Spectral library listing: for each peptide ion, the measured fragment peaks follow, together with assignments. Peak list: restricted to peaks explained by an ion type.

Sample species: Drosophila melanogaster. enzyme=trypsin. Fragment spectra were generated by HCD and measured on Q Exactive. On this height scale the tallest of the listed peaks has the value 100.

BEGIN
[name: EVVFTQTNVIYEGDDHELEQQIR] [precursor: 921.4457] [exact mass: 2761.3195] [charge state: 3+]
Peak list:
101.071;10 [Imm-Q]
102.055;6 [a1]
110.072;6 [Imm-H]
120.081;54 [Imm-F]
136.076;12 [Imm-Y]
175.119;17 [y1]
186.123;6 [int NV-CO]
201.123;90 [a2]
211.108;16 [b2-H2O]
212.102;6 [int TQ-H2O]
214.118;9 [int NV]
216.098;20 [int TN]
219.149;20 [int VF-CO]
221.128;8 [int FT-CO]
229.118;100 [b2]
230.114;22 [int TQ]
231.114;8 [int FT-H2O]
247.144;11 [int VF]
249.123;10 [int FT]
288.203;5 [y2]
310.176;17 [b3-H2O]
315.166;21 [int TNV]
327.201;6 [int NVI]
328.186;29 [b3]
330.183;5 [int VFT-H2O]
331.160;6 [int TQT]
348.191;5 [int VFT]
416.262;6 [y3]
428.250;5 [int TNVI]
443.226;6 [int QTNV]
526.776;5 [y8++]
544.319;15 [y4]
558.296;5 [b5-H2O]
670.315;10 [y11++]
673.361;14 [y5]
725.828;5 [y12-H2O++]
734.838;7 [y12++]
786.446;19 [y6]
816.367;29 [y13++]
872.911;25 [y14++]
915.490;13 [y7]
979.463;9 [y16++]
1029.991;17 [y17++]
1052.548;23 [y8]
1085.513;9 [y18-NH3++]
1144.539;9 [y19++]
1167.574;12 [y9]
1218.079;5 [y20++]
1218.578;9 [y20++ iso1]
1339.625;25 [y11]
1450.657;5 [y12-H2O]
1468.668;19 [y12]
1631.732;27 [y13]
1744.814;14 [y14]
END
Est. probability: 99%

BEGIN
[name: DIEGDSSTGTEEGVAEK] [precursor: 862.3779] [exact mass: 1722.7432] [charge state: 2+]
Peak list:
102.055;6 [Imm-E]
129.102;9 [y1-H2O]
130.086;4 [y1-NH3]
147.113;11 [y1]
157.061;2 [int SS-H2O]
169.060;3 [int EG-H2O]
173.091;2 [int AE-CO]
175.071;2 [int SS]
187.071;2 [int EG]
201.086;2 [int AE]
201.123;100 [a2]
203.066;3 [int DS]
229.118;35 [b2]
243.133;3 [int IE]
258.145;6 [y2-H2O]
260.087;3 [int GDS]
276.155;6 [y2]
284.087;12 [int EGD-H2O]
302.097;9 [int EGD]
347.192;26 [y3]
357.175;3 [int EGVA]
358.159;7 [b3]
389.128;4 [int EGDS]
415.180;4 [b4]
446.260;5 [y4]
502.233;2 [y10-NH3++]
503.285;17 [y5]
530.208;3 [b5]
617.247;3 [b6]
632.321;12 [y6]
743.351;2 [y7-H2O]
761.368;8 [y7]
901.431;3 [y9-H2O]
919.435;25 [y9]
1002.476;3 [y10-H2O]
1020.483;18 [y10]
1107.515;14 [y11]
1176.546;3 [y12-H2O]
1194.547;13 [y12]
1309.565;3 [y13]
1366.598;15 [y14]
1477.615;3 [y15-H2O]
1495.640;5 [y15]
END
Est. probability: 99%

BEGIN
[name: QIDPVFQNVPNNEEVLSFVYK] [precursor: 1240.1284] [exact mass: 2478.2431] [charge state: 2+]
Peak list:
101.071;13 [a1]
120.081;17 [Imm-F]
129.102;11 [y1-H2O]
136.076;8 [Imm-Y]
147.113;14 [y1]
169.133;47 [int PV-CO]
197.128;40 [int PV]
213.087;9 [int DP]
214.155;23 [a2]
225.124;10 [b2-NH3]
242.150;9 [b2]
243.108;8 [int QN]
276.134;23 [int FQ]
310.176;29 [y2]
312.154;18 [int DPV]
339.167;23 [b3-H2O]
340.148;14 [b3-NH3]
342.176;11 [int QNV]
344.196;12 [int PVF]
357.177;19 [b3]
390.177;20 [int FQN]
409.246;12 [y3]
437.204;24 [b4-NH3]
454.234;7 [b4]
455.187;16 [int PNNE]
459.225;9 [int DPVF]
489.244;12 [int VFQN]
535.288;11 [b5-H2O]
536.272;36 [b5-NH3]
553.302;12 [b5]
556.315;15 [y4]
584.229;21 [int PNNEE]
586.301;16 [int PVFQN]
643.346;32 [y5]
682.355;8 [b6-H2O]
683.296;22 [int PNNEEV]
685.371;24 [int PVFQNV]
700.367;11 [b6]
756.430;20 [y6]
855.497;11 [y7]
925.446;12 [b8-NH3]
1023.528;11 [b9-H2O]
1024.515;19 [b9-NH3]
1041.535;9 [b9]
1438.722;100 [y12]
1537.790;9 [y13]
1651.841;12 [y14]
END
Est. probability: 99%